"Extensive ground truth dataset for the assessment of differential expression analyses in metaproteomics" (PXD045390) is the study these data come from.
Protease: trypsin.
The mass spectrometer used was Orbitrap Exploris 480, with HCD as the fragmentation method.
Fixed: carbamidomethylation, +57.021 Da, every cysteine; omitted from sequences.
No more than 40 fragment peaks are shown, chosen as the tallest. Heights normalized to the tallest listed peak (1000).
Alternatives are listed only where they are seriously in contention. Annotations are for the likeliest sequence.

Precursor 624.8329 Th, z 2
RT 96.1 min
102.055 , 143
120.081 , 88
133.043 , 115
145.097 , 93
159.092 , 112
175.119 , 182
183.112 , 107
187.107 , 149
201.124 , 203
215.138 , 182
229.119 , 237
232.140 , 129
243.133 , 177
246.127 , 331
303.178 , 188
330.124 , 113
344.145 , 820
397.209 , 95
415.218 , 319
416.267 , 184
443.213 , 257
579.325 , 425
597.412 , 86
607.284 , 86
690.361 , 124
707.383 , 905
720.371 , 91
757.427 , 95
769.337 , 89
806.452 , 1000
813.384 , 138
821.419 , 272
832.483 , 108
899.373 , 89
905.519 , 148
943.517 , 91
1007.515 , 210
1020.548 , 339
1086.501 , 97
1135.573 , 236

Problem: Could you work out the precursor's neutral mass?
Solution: 1247.651 Da, the result of (m/z minus 1.00728) times 2.

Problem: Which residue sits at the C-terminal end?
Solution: Arginine, symbol R.

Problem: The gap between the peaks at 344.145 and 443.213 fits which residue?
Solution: Peak-to-peak difference 99.068; matches valine (V), residue mass 99.068.

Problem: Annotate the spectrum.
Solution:
175.119  y1
201.124  a2
229.119  b2
232.140  y2
303.178  y3
344.145  b3
415.218  a4
443.213  b4
579.325  y5
690.361  y6-NH3
707.383  y6
806.452  y7
905.519  y8
1020.548  y9
1135.573  y10

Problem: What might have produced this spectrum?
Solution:
1) LDDVVQYLAGR - 99%
Further peaks fit a co-eluting peptide: LESVTLDM(ox)LGR, 2+, precursor 625.33. Ions: b2 243.133, y5 607.284, y6 720.371, y7 821.419, y9 1007.515